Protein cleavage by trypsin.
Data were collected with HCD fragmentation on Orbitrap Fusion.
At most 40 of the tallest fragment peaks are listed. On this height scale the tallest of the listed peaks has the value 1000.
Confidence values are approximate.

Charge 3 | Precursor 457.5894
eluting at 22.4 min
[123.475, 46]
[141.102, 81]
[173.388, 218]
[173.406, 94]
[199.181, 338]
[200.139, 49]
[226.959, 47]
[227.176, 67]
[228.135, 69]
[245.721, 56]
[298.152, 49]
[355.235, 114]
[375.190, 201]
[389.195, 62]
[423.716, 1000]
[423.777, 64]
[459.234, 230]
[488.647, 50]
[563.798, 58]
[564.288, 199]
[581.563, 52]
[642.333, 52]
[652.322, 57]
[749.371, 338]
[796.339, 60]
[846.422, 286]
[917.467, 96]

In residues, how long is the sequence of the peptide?
Length: 13 residues.

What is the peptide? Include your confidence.
LIQVAPPGHPEGR (99%)

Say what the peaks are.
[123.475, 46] [none]
[141.102, 81] [none]
[173.388, 218] [none]
[173.406, 94] [none]
[199.181, 338] [a2]
[200.139, 49] [internal QV-28]
[226.959, 47] [none]
[227.176, 67] [b2]
[228.135, 69] [internal QV]
[245.721, 56] [none]
[298.152, 49] [y5^2+]
[355.235, 114] [b3]
[375.190, 201] [y7^2+]
[389.195, 62] [internal PPGH]
[423.716, 1000] [y8^2+]
[423.777, 64] [none]
[459.234, 230] [y9^2+]
[488.647, 50] [none]
[563.798, 58] [y11-18^2+]
[564.288, 199] [y11-17^2+]
[581.563, 52] [none]
[642.333, 52] [none]
[652.322, 57] [y6]
[749.371, 338] [y7]
[796.339, 60] [none]
[846.422, 286] [y8]
[917.467, 96] [y9]

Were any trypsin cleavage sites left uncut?
No, none.

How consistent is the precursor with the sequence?
The calculated m/z is 457.5895, so the error is -0.2 ppm.